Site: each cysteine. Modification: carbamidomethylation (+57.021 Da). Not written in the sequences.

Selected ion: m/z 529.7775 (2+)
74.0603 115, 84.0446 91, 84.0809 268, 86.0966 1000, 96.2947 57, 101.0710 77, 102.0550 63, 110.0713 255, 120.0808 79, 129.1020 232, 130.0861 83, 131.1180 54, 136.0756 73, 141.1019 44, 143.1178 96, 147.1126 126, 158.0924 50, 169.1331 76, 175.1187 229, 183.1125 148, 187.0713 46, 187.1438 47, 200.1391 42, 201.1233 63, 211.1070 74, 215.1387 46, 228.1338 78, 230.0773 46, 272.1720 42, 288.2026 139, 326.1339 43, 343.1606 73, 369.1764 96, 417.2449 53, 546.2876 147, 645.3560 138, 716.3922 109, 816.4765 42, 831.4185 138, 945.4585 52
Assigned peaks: 175.12 (y1) | 288.20 (y2) | 417.24 (y3) | 546.29 (y4) | 645.36 (y5) | 716.39 (y6) | 831.42 (y7) | 945.46 (y8) | 228.13 (b2) | 343.16 (b3) | 158.09 (y1-17) | 211.11 (b2-17) | 326.13 (b3-17) | 200.14 (a2) | 187.07 (int(DA)) | 230.08 (int(ND)) | 84.04 (Imm-E-18) | 86.10 (Imm-L/I) | 102.06 (Imm-E)
Call: LNDAVEELR (firm)
Mass error: +0.1 ppm
Cleavages seen: 8 of 8
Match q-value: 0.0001
Protein match: Inner membrane protein YeeA (yeeA, P33011)

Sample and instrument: The sample derives from Escherichia coli. The proteins underwent trypsin digestion. Acquisition details: instrument Q Exactive, fragmentation HCD.